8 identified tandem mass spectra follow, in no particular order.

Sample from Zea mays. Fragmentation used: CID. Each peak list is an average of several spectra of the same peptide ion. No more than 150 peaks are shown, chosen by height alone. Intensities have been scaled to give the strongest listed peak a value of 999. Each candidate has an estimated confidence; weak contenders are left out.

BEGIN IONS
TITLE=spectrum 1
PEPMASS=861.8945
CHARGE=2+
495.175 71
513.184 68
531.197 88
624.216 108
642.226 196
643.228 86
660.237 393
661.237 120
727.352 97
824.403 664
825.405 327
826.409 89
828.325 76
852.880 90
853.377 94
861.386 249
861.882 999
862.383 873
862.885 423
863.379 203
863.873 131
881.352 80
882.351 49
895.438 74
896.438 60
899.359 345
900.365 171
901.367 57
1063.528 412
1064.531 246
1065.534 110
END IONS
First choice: EN(+0.98)GGATEPAAPPPADAEK - 90%
Modifications: deamidation on N2; Calculated mass: 1721.7744 Da
Interpreted peaks: 513.184 b(6)-H2O, 531.197 b(6), 642.226 b(7)-H2O, 643.228 b(7)-H2O isotope, 660.237 b(7), 661.237 b(7) isotope, 727.352 y(7), 824.403 y(8), 825.405 y(8) isotope, 826.409 y(8) 2nd isotope, 828.325 b(9), 852.880 prec-H2O 2+, 853.377 prec-H2O 2+ isotope, 861.882 prec 2+, 862.383 prec 2+ isotope, 862.885 prec 2+ 2nd isotope, 863.379 prec 2+ 3rd isotope, 881.352 b(10)-H2O, 882.351 b(10)-H2O isotope, 895.438 y(9), 896.438 y(9) isotope, 899.359 b(10), 900.365 b(10) isotope, 901.367 b(10) 2nd isotope, 1063.528 y(11), 1064.531 y(11) isotope, 1065.534 y(11) 2nd isotope

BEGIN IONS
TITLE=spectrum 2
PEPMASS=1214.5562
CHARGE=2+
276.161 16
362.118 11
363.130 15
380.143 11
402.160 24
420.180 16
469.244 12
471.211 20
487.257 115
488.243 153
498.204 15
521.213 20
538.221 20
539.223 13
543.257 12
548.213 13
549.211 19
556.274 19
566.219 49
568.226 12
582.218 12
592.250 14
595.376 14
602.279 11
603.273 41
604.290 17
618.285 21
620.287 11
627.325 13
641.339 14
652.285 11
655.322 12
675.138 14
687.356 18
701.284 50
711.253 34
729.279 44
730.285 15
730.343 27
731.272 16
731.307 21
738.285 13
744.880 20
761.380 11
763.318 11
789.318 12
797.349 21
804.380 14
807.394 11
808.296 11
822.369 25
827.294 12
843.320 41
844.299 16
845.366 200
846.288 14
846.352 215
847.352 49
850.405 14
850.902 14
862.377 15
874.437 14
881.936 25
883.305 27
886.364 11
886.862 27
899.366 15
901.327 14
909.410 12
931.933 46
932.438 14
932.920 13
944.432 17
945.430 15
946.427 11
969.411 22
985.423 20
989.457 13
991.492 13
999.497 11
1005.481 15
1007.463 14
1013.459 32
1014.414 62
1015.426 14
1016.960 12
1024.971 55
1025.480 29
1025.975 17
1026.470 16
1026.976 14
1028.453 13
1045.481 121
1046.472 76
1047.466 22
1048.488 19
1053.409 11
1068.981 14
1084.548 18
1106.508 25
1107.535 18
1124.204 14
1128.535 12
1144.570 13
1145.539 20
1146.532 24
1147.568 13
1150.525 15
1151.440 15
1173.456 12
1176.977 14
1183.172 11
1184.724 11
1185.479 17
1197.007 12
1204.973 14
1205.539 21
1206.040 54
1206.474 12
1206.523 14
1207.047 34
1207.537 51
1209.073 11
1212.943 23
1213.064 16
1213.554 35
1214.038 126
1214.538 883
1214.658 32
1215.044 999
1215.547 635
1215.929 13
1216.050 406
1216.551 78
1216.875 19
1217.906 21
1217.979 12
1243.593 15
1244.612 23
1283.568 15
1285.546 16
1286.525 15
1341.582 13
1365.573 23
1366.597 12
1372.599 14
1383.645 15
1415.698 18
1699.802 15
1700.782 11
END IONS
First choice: ESYWYN(+0.98)GIGNVVTVDQDPNTR - 85%; ESYWYNGIGN(+0.98)VVTVDQDPNTR - 10%
Modifications: deamidation on N6; Calculated mass: 2427.0979 Da
Interpreted peaks (first sequence): 276.161 y(2), 380.143 b(3), 469.244 y(4)-H2O, 487.257 y(4), 538.221 a(4), 539.223 a(4) isotope, 548.213 b(4)-H2O, 566.219 b(4), 602.279 y(5), 701.284 a(5), 729.279 b(5), 730.285 b(5) isotope, 730.343 y(6), 827.294 b(6)-NH3, 844.299 b(6), 845.366 y(7), 850.405 y(16) 2+, 850.902 y(16) 2+ isotope, 883.305 b(7)-H2O, 901.327 b(7), 931.933 y(17) 2+, 932.438 y(17) 2+ isotope, 944.432 y(8), 945.430 y(8) isotope, 946.427 y(8) 2nd isotope, 1014.414 b(8), 1015.426 b(8) isotope, 1024.971 y(18) 2+, 1025.480 y(18) 2+ isotope, 1025.975 y(18) 2+ 2nd isotope, 1026.470 y(18) 2+ 3rd isotope, 1028.453 y(9)-NH3, 1045.481 y(9), 1046.472 y(9) isotope, 1047.466 y(9) 2nd isotope, 1053.409 b(9)-H2O, 1106.508 y(19) 2+, 1144.570 y(10), 1185.479 b(10), 1205.539 prec-H2O 2+, 1206.040 prec-NH3 2+, 1206.523 prec-NH3 2+ isotope, 1214.538 prec 2+, 1215.044 prec 2+ isotope, 1215.547 prec 2+ 2nd isotope, 1216.050 prec 2+ 3rd isotope, 1243.593 y(11), 1244.612 y(11) isotope, 1365.573 b(12)-H2O, 1366.597 b(12)-NH3, 1699.802 y(16), 1700.782 y(16) isotope

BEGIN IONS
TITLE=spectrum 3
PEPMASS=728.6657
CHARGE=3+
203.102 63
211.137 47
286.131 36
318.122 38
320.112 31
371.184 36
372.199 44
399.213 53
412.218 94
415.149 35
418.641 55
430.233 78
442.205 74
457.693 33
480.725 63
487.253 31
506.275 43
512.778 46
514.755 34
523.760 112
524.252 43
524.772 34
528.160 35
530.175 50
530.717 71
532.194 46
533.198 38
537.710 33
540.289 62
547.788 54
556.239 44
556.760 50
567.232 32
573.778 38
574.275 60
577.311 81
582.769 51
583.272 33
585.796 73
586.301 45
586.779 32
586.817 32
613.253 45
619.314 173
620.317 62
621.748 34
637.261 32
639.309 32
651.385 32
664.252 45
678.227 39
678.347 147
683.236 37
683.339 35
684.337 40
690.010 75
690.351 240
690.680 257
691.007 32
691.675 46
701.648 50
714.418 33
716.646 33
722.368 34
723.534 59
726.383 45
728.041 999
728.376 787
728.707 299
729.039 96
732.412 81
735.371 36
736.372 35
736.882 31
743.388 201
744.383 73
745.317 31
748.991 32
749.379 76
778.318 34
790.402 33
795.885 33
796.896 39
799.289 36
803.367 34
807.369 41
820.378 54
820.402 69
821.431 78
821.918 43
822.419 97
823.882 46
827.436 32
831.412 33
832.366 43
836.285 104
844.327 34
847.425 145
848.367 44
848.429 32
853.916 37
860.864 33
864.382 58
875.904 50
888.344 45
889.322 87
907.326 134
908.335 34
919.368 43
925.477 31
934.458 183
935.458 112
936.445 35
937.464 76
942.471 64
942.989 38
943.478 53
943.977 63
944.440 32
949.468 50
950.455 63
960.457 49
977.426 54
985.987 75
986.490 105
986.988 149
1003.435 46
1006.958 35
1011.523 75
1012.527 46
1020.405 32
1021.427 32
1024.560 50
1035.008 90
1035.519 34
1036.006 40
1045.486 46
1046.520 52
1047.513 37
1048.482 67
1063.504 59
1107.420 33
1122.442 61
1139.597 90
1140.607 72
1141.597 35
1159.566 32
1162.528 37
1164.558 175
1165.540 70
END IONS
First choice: GDFADENSAITESDIEETLK - 90%
Modifications: none; Calculated mass: 2182.9754 Da; Source protein: Phosphoenolpyruvate carboxylase 2 (PEP4, P51059)
Interpreted peaks: 318.122 internal TES, 320.112 b(3), 523.760 y(9)-NH3 2+, 573.778 y(10)-H2O 2+, 574.275 y(10)-NH3 2+, 582.769 y(10) 2+, 583.272 y(10) 2+ isotope, 619.314 y(5), 620.317 y(5) isotope, 639.309 y(11) 2+, 714.418 y(6)-H2O, 732.412 y(6), 836.285 b(8), 847.425 y(7), 848.429 y(7) isotope, 889.322 b(9)-H2O, 907.326 b(9), 908.335 b(9) isotope, 934.458 y(8), 935.458 y(8) isotope, 1020.405 b(10), 1045.486 y(9)-H2O, 1063.504 y(9), 1164.558 y(10)

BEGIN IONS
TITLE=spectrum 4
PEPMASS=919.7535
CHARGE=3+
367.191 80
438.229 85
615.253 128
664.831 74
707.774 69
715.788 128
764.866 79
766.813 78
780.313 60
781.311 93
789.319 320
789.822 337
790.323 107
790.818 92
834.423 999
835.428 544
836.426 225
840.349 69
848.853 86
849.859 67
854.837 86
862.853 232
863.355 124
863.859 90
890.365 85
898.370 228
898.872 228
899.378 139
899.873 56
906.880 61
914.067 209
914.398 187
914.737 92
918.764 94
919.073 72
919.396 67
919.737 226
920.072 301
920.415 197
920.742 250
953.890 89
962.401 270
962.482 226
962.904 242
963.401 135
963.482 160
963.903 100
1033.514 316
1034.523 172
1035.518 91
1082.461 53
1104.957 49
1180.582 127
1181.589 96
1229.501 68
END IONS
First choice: GETVSNHDELM(+15.99)SNFFAQPDALAYGK - 90%
Modifications: oxidation on M11; Calculated mass: 2756.2388 Da; Source protein: Glucose-6-phosphate isomerase, cytosolic (PHI1, P49105)
Interpreted peaks: 367.191 y(3), 438.229 y(4), 615.253 b(11) 2+, 715.788 b(13) 2+, 764.866 y(14) 2+, 780.313 b(14)-H2O 2+, 789.319 b(14) 2+, 789.822 b(14) 2+ isotope, 790.323 b(14) 2+ 2nd isotope, 790.818 b(14) 2+ 3rd isotope, 834.423 y(8), 835.428 y(8) isotope, 836.426 y(8) 2nd isotope, 862.853 b(15) 2+, 863.355 b(15) 2+ isotope, 863.859 b(15) 2+ 2nd isotope, 898.370 b(16) 2+, 898.872 b(16) 2+ isotope, 899.378 b(16) 2+ 2nd isotope, 899.873 b(16) 2+ 3rd isotope, 914.067 prec-NH3 3+, 914.398 prec-NH3 3+ isotope, 914.737 prec-NH3 3+ 2nd isotope, 919.737 prec 3+, 920.072 prec 3+ isotope, 920.415 prec 3+ 2nd isotope, 920.742 prec 3+ 3rd isotope, 953.890 b(17)-NH3 2+, 962.401 b(17) 2+, 962.482 y(9), 962.904 b(17) 2+ isotope, 963.401 b(17) 2+ 2nd isotope, 963.482 y(9) isotope, 963.903 b(17) 2+ 3rd isotope, 1033.514 y(10), 1034.523 y(10) isotope, 1035.518 y(10) 2nd isotope, 1082.461 b(10), 1180.582 y(11), 1181.589 y(11) isotope, 1229.501 b(11)

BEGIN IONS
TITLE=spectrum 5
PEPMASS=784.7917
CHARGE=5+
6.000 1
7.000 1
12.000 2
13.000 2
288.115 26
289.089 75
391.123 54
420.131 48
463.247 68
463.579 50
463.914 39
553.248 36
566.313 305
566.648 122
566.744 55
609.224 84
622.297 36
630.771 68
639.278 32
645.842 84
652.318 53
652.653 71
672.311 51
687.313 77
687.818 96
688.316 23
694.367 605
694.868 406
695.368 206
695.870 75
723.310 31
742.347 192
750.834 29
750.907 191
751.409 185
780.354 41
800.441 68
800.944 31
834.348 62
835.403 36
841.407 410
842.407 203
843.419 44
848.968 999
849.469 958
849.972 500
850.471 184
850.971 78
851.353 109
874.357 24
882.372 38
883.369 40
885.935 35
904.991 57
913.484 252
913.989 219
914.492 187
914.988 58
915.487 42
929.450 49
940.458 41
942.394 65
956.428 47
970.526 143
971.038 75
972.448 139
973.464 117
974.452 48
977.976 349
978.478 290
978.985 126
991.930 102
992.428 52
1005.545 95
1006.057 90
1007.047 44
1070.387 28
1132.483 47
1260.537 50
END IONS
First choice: GFSHELAVMC(+57.02)QISGMDFALEPVLPPVTARPEHVER - 90%
Modifications: carbamidomethylation on C10; Calculated mass: 3918.9219 Da
Interpreted peaks: 289.089 internal C(+57.02)Q, 391.123 internal SGMD, 420.131 internal MC(+57.02)Q, 463.247 y(12) 3+, 463.579 y(12) 3+ isotope, 463.914 y(12) 3+ 2nd isotope, 566.313 y(15) 3+, 566.648 y(15) 3+ isotope, 566.744 b(10) 2+, 630.771 b(11) 2+, 645.842 y(11) 2+, 687.313 b(12) 2+, 687.818 b(12) 2+ isotope, 688.316 b(12) 2+ 2nd isotope, 694.367 y(12) 2+, 694.868 y(12) 2+ isotope, 695.368 y(12) 2+ 2nd isotope, 695.870 y(12) 2+ 3rd isotope, 742.347 b(7), 750.834 b(14)-NH3 2+, 750.907 y(13) 2+, 751.409 y(13) 2+ isotope, 800.441 y(14) 2+, 800.944 y(14) 2+ isotope, 841.407 b(8), 842.407 b(8) isotope, 843.419 b(8) 2nd isotope, 848.968 y(15) 2+, 849.469 y(15) 2+ isotope, 849.972 y(15) 2+ 2nd isotope, 850.471 y(15) 2+ 3rd isotope, 882.372 b(16) 2+, 913.484 y(16) 2+, 913.989 y(16) 2+ isotope, 914.492 y(16) 2+ 2nd isotope, 914.988 y(16) 2+ 3rd isotope, 972.448 b(9), 973.464 b(9) isotope, 974.452 b(9) 2nd isotope, 1005.545 y(18) 2+, 1006.057 y(18) 2+ isotope, 1132.483 b(10), 1260.537 b(11)

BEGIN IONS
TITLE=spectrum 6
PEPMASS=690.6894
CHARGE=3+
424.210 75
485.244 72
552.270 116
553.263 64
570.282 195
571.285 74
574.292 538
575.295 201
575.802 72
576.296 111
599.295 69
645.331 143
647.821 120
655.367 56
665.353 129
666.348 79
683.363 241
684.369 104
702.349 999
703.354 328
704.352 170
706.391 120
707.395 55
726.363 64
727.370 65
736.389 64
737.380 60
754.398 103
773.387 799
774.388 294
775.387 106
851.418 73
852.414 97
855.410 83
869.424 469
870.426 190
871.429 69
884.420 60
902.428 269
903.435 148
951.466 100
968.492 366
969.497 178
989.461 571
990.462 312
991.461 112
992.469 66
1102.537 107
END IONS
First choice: ELAQQIADVLSEAGAPC(+57.02)GIK - 99%
Modifications: carbamidomethylation on C17; Calculated mass: 2069.0463 Da
Interpreted peaks: 424.210 b(4)-H2O, 552.270 b(5)-H2O, 570.282 b(5), 571.285 b(5) isotope, 574.292 y(5), 575.295 y(5) isotope, 576.296 y(5) 2nd isotope, 645.331 y(6), 655.367 a(6), 665.353 b(6)-H2O, 666.348 b(6)-H2O isotope, 683.363 b(6), 684.369 b(6) isotope, 702.349 y(7), 703.354 y(7) isotope, 704.352 y(7) 2nd isotope, 736.389 b(7)-H2O, 737.380 b(7)-NH3, 754.398 b(7), 773.387 y(8), 774.388 y(8) isotope, 775.387 y(8) 2nd isotope, 851.418 b(8)-H2O, 869.424 b(8), 870.426 b(8) isotope, 871.429 b(8) 2nd isotope, 884.420 y(9)-H2O, 902.428 y(9), 903.435 y(9) isotope, 951.466 b(9)-NH3, 968.492 b(9), 969.497 b(9) isotope, 989.461 y(10), 990.462 y(10) isotope, 991.461 y(10) 2nd isotope, 992.469 y(10) 3rd isotope, 1102.537 y(11)

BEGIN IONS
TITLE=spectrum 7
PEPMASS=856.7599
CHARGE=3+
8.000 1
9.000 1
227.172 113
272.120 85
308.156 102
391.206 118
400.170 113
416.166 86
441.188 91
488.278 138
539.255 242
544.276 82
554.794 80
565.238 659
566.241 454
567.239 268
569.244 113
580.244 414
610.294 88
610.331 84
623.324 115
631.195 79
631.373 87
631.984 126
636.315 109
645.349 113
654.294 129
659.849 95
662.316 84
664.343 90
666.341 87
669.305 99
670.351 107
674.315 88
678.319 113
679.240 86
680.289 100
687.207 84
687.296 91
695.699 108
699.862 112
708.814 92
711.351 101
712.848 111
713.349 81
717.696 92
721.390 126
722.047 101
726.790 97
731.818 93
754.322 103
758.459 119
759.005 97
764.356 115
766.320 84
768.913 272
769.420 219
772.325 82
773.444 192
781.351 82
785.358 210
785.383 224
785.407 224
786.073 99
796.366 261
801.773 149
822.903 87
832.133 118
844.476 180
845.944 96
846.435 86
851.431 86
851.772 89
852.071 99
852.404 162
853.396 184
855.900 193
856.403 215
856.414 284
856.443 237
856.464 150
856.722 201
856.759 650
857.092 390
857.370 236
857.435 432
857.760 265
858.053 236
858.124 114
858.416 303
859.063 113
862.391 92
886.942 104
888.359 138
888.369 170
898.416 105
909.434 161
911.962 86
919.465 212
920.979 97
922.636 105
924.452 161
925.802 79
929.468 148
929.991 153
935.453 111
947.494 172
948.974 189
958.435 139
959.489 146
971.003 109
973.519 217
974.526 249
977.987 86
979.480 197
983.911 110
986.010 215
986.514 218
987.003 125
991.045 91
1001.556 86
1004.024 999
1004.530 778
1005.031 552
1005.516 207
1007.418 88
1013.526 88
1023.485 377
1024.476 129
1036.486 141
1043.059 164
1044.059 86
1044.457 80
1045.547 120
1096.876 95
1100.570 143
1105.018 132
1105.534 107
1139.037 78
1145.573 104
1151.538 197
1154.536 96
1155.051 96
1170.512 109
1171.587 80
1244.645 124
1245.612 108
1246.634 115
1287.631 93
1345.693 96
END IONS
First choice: FLVQSVVAEN(+0.98)GVTAQDIN(+0.98)AAMFNK - 95%
Modifications: deamidation on N10 and deamidation on N18; Calculated mass: 2567.2578 Da
Interpreted peaks: 488.278 b(4), 539.255 y(4), 610.294 y(5), 654.294 y(12)-NH3 2+, 773.444 b(7), 796.366 y(7), 844.476 b(8), 856.759 prec 3+, 857.092 prec 3+ isotope, 857.435 prec 3+ 2nd isotope, 857.760 prec 3+ 3rd isotope, 898.416 y(17) 2+, 909.434 y(8), 973.519 b(9), 974.526 b(9) isotope, 1007.418 y(9)-NH3, 1105.018 y(21) 2+, 1105.534 y(21) 2+ isotope, 1145.573 b(11), 1154.536 y(22) 2+, 1155.051 y(22) 2+ isotope, 1244.645 b(12), 1345.693 b(13)

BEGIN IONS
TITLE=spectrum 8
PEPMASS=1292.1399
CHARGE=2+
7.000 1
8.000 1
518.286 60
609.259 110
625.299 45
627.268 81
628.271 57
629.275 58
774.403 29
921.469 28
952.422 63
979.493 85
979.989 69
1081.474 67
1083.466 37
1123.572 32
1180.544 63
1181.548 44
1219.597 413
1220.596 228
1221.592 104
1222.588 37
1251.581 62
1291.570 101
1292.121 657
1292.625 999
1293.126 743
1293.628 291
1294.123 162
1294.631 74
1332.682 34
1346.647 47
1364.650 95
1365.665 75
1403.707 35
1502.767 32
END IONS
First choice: FSAASYPDLEVAIPSNFQQNTGVK - 90%
Modifications: none; Calculated mass: 2582.2653 Da
Interpreted peaks: 518.286 y(5), 609.259 b(6)-H2O, 627.268 b(6), 628.271 b(6) isotope, 774.403 y(7), 921.469 y(8), 952.422 b(9), 1081.474 b(10), 1180.544 b(11), 1181.548 b(11) isotope, 1219.597 y(11), 1220.596 y(11) isotope, 1221.592 y(11) 2nd isotope, 1222.588 y(11) 3rd isotope, 1251.581 b(12), 1292.121 prec 2+, 1292.625 prec 2+ isotope, 1293.126 prec 2+ 2nd isotope, 1293.628 prec 2+ 3rd isotope, 1332.682 y(12), 1346.647 b(13)-H2O, 1364.650 b(13), 1365.665 b(13) isotope, 1403.707 y(13), 1502.767 y(14)